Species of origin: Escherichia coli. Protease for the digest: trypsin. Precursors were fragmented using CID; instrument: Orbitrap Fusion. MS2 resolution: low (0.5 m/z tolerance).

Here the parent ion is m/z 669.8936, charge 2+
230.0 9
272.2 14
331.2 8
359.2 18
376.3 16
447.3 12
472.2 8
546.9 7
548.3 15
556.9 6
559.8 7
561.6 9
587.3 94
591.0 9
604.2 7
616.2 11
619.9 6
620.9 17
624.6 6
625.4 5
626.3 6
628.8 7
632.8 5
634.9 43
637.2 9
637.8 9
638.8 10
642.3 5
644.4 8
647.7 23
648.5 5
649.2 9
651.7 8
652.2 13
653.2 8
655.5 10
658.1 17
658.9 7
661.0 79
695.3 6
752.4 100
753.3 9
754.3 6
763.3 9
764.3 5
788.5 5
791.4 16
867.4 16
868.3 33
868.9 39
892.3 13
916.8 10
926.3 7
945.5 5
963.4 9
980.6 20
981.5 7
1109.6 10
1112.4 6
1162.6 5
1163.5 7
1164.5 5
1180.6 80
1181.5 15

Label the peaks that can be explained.
a1 (331.2), b1 (359.2), y1 (376.3), y2 (447.3), b2 (472.2), y3 (548.3), b3 (587.3), b4-H2O (626.3), b4 (644.4), parent-H2O^2+ (661.0), y4 (695.3), y5 (752.4), y5 M+1 (753.3), b5 (791.4), y6 (867.4), b6 (892.3), b7-H2O (945.5), b7 (963.4), y7 (980.6), y7 M+1 (981.5)

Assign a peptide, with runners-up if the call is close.
[+229.1629]-ELDGFTAK[+229.1629]
Conf.: 99%

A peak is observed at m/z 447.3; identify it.
The ion y2 gives the peak at m/z 447.3; it corresponds to the last 2 residues (AK), charge 1+.

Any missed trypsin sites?
No missed cleavages.